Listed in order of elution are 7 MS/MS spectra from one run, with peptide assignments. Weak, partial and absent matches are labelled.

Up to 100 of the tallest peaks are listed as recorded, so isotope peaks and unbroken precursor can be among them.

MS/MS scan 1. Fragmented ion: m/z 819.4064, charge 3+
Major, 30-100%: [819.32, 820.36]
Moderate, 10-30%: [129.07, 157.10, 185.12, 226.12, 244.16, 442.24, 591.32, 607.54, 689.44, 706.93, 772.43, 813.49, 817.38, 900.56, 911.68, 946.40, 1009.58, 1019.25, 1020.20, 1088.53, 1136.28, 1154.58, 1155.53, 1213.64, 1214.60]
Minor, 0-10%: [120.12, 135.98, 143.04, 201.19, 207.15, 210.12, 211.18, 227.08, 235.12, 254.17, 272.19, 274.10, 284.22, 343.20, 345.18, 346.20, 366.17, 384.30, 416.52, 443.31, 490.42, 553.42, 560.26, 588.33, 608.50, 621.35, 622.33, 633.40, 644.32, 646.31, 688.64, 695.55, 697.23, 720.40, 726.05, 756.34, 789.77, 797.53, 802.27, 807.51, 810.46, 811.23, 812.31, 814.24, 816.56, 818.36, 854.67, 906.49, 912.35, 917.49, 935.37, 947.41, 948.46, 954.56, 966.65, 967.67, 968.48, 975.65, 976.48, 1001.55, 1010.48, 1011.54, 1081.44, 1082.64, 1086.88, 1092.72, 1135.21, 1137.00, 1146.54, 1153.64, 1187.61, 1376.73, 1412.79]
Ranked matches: {"AVIQ(+0.98)HFQEKVESLEQEAANER": "75%", "AVIQHFQ(+0.98)EKVESLEQEAANER": "15%"}
The peaks do not settle the modification site.
Observed mass: 2455.197 Da
Assignments (best match):
prec-H2O³⁺: 813.49
y1-H2O: 157.10
y6: 689.44
b10²⁺: 591.32
y7: 817.38
y8: 946.40
b7-H2O or y14-H2O²⁺: 807.51
y6²⁺: 345.18
b8: 954.56
b17-H2O²⁺: 975.65
immonium F: 120.12
a2: 143.04
b6: 697.23
y5: 560.26
b9: 1082.64
y10: 1146.54
y14²⁺: 816.56
y7 M+1: 818.36
b3: 284.22
y8 M+1: 947.41
y18²⁺: 1086.88

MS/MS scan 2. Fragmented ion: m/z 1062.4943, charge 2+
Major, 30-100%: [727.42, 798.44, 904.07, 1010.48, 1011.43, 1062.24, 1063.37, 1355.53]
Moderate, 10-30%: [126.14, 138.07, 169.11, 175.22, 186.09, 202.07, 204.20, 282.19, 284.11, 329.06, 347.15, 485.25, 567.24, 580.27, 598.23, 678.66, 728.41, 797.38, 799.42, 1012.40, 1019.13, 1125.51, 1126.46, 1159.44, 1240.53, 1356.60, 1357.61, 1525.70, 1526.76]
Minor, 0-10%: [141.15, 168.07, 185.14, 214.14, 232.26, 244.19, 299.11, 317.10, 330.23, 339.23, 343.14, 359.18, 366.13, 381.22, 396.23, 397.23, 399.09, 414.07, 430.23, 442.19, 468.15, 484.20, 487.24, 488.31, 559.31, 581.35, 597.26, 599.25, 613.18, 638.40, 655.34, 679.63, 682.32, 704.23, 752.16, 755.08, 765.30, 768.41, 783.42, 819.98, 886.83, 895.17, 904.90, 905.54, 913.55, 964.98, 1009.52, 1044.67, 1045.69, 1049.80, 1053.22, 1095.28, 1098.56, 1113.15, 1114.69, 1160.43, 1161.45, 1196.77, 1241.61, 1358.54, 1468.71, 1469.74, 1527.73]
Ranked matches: {"NSDPALGLDDDPDAPAAQ(+0.98)LAR as its M+1 isotope": "90%"}
Modifications: deamidation on Q18 | Chemical formula: C88H139N25O36 | Observed mass: 2122.974 Da (M+1 peak)
Assignments:
y10: 1010.48
y8: 798.44
y10 M+1: 1011.43
y18²⁺: 904.07
y7: 727.42
y13: 1355.53
y13 M+1: 1356.60
b6: 598.23
y8 M+1: 799.42
y15: 1525.70
b5: 485.25
y15 M+1: 1526.76
y7 M+1: 728.41
y12: 1240.53
b2: 202.07
y11: 1125.51
b6-H2O: 580.27
y1: 175.22
y3: 359.18
y12 M+1: 1241.61
b7: 655.34
b6 M+1: 599.25
y18-H2O²⁺: 895.17
b5-NH3: 468.15
y16²⁺: 819.98
b8: 768.41
y4: 488.31
b4-NH3: 397.23
b3: 317.10
b3-H2O: 299.11
y14: 1468.71
b7-NH3: 638.40
y5: 559.31
b2-NH3: 185.14
b4: 414.07
b4-H2O: 396.23
y9: 913.55
y14 M+1: 1469.74

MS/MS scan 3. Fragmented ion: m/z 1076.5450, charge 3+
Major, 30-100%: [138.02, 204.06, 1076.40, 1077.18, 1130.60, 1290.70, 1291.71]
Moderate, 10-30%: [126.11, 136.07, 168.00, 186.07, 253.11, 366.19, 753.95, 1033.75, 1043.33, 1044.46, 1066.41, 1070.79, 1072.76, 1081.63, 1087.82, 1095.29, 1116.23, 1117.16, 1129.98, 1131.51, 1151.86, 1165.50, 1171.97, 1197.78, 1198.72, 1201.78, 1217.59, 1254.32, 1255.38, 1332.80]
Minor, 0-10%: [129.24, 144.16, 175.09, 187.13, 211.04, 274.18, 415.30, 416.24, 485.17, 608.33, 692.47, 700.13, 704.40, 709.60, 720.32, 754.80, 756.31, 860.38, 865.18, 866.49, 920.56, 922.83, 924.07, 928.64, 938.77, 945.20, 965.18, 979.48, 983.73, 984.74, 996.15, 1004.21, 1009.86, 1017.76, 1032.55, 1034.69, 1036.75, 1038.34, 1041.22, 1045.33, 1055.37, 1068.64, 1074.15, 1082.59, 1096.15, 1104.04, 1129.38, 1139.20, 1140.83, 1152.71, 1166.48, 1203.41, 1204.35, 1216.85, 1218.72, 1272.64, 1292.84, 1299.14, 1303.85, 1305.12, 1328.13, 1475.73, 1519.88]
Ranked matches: {"TPYSDGVLYGSPTAENVGKPTIIEITAYNR as its M+1 isotope": "45%", "TPYSDGVLYGSPTAEN(+0.98)VGKPTIIEITAYNR": "35%"}
Deamidation and a 13C precursor both add about 1 Da.
Observed mass: 3226.613 Da (M+1 peak)
Assignments (best match):
y11: 1290.70
y11 M+1: 1291.71
y23²⁺: 1254.32
y22²⁺: 1197.78
immonium Y: 136.07
y20²⁺: 1087.82
b20²⁺: 1017.76
y7: 866.49
b7: 720.32
y1: 175.09
y8: 979.48
y17²⁺: 945.20
y11-H2O: 1272.64
y13: 1475.73
y24²⁺: 1303.85

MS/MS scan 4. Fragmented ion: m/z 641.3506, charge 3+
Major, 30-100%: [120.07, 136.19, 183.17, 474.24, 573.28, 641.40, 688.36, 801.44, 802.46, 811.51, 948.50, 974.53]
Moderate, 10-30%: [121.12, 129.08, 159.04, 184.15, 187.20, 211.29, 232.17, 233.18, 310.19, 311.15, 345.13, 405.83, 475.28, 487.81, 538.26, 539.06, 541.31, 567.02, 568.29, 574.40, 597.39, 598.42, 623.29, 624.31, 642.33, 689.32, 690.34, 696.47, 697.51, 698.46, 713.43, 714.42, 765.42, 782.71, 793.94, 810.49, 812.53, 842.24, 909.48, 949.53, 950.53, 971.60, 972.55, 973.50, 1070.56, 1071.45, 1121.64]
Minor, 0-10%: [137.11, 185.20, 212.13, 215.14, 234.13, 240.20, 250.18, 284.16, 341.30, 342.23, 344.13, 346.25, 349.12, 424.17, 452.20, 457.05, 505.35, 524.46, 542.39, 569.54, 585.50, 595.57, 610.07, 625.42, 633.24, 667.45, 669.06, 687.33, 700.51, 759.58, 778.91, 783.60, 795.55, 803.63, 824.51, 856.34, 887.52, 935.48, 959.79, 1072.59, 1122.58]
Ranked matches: {"KQ(+0.98)IVAGVNYFLDVELGR": "85%"}
Modifications: deamidation on Q2 | Chemical formula: C88H140N22O26 | Error: -0.5 ppm | Observed mass: 1921.030 Da
Assignments:
y6: 688.36
y7: 801.44
immonium F: 120.07
immonium Y: 136.19
y5: 573.28
y4: 474.24
y7 M+1: 802.46
y8: 948.50
b8: 811.51
b9: 974.53
y6 M+1: 689.32
y8 M+1: 949.53
y3: 345.13
b7: 697.51
b5: 541.31
b8 M+1: 812.53
b9²⁺: 487.81
b10: 1121.64
b6: 598.42
y4 M+1: 475.28
y2: 232.17
y5 M+1: 574.40
y2-NH3: 215.14
b5 M+1: 542.39
b10 M+1: 1122.58
b4-H2O: 452.20

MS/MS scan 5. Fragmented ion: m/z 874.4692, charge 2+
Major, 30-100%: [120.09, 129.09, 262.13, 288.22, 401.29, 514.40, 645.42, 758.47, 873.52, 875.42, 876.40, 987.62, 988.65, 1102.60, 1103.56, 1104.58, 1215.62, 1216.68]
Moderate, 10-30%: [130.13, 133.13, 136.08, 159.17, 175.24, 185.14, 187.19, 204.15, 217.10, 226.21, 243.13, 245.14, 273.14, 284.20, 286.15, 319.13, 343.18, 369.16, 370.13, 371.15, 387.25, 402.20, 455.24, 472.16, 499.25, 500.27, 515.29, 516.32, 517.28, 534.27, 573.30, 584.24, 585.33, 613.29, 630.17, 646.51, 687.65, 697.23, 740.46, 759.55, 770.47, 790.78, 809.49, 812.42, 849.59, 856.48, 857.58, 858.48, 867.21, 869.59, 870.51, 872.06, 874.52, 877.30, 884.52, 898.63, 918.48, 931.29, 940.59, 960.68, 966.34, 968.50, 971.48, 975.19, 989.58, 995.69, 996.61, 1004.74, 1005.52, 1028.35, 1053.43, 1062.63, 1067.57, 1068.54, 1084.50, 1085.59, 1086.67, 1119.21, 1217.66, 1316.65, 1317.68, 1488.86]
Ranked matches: {"EFPRLKSELEDNIR as its M+2 isotope": "99%"}
Modifications: none | Chemical formula: C76H124N22O25 | Observed mass: 1746.924 Da (M+2 peak)
Assignments:
immonium F: 120.09
y9: 1103.56
y2: 288.22
b8: 987.62
b8 M+1: 988.65
y10: 1216.68
y9 M+1: 1104.58
y10 M+1: 1217.66
y1: 175.24
y4-H2O: 499.25
y4: 517.28

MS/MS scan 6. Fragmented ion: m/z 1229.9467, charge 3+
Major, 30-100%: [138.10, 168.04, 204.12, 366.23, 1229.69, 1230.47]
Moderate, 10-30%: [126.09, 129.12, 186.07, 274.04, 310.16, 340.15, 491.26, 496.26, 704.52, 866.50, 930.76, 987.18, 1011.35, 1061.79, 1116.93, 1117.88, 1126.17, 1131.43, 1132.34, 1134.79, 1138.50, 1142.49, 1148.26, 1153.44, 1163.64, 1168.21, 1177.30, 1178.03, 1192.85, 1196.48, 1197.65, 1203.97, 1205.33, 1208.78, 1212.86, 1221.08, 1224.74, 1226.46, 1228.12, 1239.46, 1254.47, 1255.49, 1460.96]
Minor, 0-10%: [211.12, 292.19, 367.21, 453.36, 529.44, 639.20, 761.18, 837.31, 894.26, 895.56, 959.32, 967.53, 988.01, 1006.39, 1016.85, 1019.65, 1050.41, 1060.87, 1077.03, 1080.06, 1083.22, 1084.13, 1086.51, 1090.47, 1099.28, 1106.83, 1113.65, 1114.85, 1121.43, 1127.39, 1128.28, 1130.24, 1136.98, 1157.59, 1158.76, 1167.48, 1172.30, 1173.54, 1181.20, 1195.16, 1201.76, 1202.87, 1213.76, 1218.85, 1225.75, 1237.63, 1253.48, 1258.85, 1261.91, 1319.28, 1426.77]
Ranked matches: {"VHVTEQSHYAPSALPLEIFITVGEDEFQGGMVGK as its M+2 isotope": "30%"}
Observed mass: 3686.818 Da (M+2 peak)
Assignments:
y2: 204.12
y2-H2O: 186.07
b17²⁺: 930.76
y1-H2O: 129.12
b18²⁺: 987.18
y11: 1196.48
b13²⁺: 704.52
y5: 491.26
b19²⁺: 1060.87
b14²⁺: 761.18
y12: 1253.48

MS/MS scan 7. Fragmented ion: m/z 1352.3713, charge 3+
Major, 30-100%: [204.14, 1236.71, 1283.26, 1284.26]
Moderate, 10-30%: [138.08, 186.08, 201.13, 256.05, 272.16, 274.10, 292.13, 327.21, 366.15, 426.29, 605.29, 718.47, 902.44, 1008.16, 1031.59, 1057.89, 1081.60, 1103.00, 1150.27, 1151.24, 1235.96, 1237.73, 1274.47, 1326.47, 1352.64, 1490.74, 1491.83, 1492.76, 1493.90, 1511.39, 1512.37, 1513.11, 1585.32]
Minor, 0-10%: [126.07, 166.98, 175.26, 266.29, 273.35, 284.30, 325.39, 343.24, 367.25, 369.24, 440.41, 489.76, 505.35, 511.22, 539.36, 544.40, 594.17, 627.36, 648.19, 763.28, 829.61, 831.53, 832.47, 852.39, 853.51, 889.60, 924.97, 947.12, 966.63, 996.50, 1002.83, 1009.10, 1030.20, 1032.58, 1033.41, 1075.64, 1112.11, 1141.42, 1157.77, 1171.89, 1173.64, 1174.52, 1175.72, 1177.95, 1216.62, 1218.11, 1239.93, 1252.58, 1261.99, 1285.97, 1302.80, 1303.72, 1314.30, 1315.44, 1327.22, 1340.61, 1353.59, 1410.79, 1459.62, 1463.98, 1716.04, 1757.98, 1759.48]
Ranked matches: {"ALAAVLLQ(+0.98)ALDRPASPPAPSGSQQGPEEEAAEALLTETVR": "45%", "ALAAVLLQALDRPASPPAPSGSQQ(+0.98)GPEEEAAEALLTETVR": "15%", "ALAAVLLQALDRPASPPAPSGSQQGPEEEAAEALLTETVR as its M+1 isotope": "15%", "ALAAVLLQALDRPASPPAPSGSQ(+0.98)QGPEEEAAEALLTETVR": "15%"}
Observed mass: 4054.092 Da
Assignments (best match):
b12: 1236.71
b15: 1491.83
y22²⁺: 1150.27
b12 M+1: 1237.73
y2²⁺: 138.08
b5: 426.29
y5: 605.29
b4: 327.21
y8: 902.44
y6: 718.47
b15 M+1: 1492.76
b3: 256.05
b31²⁺: 1513.11
y26²⁺: 1326.47
y2: 274.10
y9: 1031.59
y20²⁺: 1057.89
b6: 539.36
y12: 1302.80
y11: 1173.64
y7: 831.53
b9: 852.39
y15²⁺: 829.61
y9 M+1: 1032.58
y11 M+1: 1174.52

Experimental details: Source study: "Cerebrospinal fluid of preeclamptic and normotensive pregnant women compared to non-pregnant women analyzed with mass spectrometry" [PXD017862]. Sample: Homo sapiens. The study asks whether pregnancy-related proteins in cerebrospinal fluid are associated with preeclampsia. CSF collected at spinal anesthesia from preeclamptic women, normotensive pregnant women and non-pregnant women was compared by label-free proteomics. CSF (1 mL) taken before anesthetic administration, centrifuged within one hour, stored at -80 °C; label-free LC-MS/MS on an Orbitrap Fusion Lumos. Recorded for this sample: material: cerebrospinal fluid; clinical group: non-pregnant. Enzyme used for proteolysis: trypsin. Mass spectrometer Orbitrap Fusion Lumos, fragmentation HCD. The fragment scans are low resolution (about ±0.5 m/z).